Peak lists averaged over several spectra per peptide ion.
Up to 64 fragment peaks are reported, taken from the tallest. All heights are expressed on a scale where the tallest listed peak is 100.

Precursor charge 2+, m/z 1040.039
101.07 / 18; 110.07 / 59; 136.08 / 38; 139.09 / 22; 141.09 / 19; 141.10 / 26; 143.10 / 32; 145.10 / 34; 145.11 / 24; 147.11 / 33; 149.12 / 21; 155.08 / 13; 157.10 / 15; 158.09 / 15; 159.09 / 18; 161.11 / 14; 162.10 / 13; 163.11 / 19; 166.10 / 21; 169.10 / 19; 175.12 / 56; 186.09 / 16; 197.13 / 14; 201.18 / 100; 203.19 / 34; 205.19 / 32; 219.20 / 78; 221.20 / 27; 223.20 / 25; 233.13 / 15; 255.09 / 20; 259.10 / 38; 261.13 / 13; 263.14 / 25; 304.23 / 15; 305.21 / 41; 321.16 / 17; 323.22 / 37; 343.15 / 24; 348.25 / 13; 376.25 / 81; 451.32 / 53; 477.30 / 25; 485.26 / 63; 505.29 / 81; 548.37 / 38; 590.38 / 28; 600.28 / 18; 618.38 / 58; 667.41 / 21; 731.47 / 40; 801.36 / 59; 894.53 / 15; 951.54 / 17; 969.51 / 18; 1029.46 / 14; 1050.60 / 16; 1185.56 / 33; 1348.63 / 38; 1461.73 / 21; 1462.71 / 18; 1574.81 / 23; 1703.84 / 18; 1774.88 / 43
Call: (itraq8)-AELLYGVIDNSDFYR, probability 99%
Calculated mass: 2078.0627 Da
Matched intensity: 44%
Bond coverage: 11 of 14
Protein's organism: Escherichia coli
Residues whose order the peaks leave open: I8-D9, N10-S11, F13-Y14
Identified fragments:
mz,ion
136.08,immonium Y
157.10,GV internal
158.09,y1-NH3
175.12,y1
305.21,intact tag
321.16,y2-NH3
348.25,a1
376.25,b1
477.30,a2
485.26,y3
505.29,b2
590.38,a3
600.28,y4
618.38,b3
731.47,b4
801.36,y6
894.53,b5
951.54,b6
1029.46,y8
1050.60,b7
1185.56,y10
1348.63,y11
1461.73,y12
1462.71,y12 isotope
1574.81,y13
1703.84,y14

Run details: Origin (species): Escherichia coli. The peptide ions were fragmented by HCD.